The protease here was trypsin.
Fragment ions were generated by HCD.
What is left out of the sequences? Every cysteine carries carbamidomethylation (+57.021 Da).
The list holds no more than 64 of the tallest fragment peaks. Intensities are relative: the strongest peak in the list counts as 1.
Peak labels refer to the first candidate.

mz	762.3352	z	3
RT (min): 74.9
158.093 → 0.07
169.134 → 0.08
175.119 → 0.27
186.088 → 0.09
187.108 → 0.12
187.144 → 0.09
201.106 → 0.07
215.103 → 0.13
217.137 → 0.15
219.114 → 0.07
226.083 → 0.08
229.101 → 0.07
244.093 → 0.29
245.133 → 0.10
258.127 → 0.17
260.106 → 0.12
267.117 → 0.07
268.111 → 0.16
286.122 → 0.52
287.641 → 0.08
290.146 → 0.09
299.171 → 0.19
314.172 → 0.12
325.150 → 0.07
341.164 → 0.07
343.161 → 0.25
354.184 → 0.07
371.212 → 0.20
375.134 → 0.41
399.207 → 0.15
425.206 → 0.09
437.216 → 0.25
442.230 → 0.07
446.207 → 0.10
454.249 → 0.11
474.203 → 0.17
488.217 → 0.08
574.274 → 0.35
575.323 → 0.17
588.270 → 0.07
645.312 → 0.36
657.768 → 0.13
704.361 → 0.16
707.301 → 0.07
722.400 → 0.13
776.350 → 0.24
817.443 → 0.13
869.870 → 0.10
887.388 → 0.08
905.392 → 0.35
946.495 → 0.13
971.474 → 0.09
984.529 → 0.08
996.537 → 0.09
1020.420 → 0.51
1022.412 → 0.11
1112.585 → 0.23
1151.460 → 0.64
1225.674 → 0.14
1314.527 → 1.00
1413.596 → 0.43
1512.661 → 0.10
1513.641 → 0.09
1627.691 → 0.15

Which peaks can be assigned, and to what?
175.12 [y1 +R] | 290.15 [y2 +D] | 437.22 [y3 +F] | 219.11 [y3^2] | 574.27 [y4 +H] | 287.64 [y4^2] | 645.31 [y5 +A] | 776.35 [y6 +M] | 905.39 [y7 +E] | 1020.42 [y8 +D] | 1151.46 [y9 +M] | 1314.53 [y10 +Y] | 657.77 [y10^2] | 1413.60 [y11 +V] | 707.30 [y11^2] | 1512.66 [y12 +V] | 1627.69 [y13 +D] | 286.12 [b3 +GPM] | 399.21 [b4 +L] | 971.47 [b9] | 158.09 [y1-NH3] | 887.39 [y7-H2O] | 869.87 [y14-NH3^2] | 268.11 [b3-H2O] | 258.13 [a3] | 371.21 [a4] | 187.11 [internal DV-CO] | 201.11 [internal PM-CO] | 215.10 [internal DV] | 217.14 [internal ML-CO] | 229.10 [internal PM] | 244.09 [internal QD] | 245.13 [internal ML] | 260.11 [internal MQ] | 314.17 [internal DVV] | 343.16 [internal QDV] | 375.13 [internal MQD] | 442.23 [internal QDVV] | 474.20 [internal MQDV] | 488.22 [internal LMQD]

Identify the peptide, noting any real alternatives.
GPMLMQDVVYMDEMAHFDR
Confidence: confident

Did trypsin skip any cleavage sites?
No, none.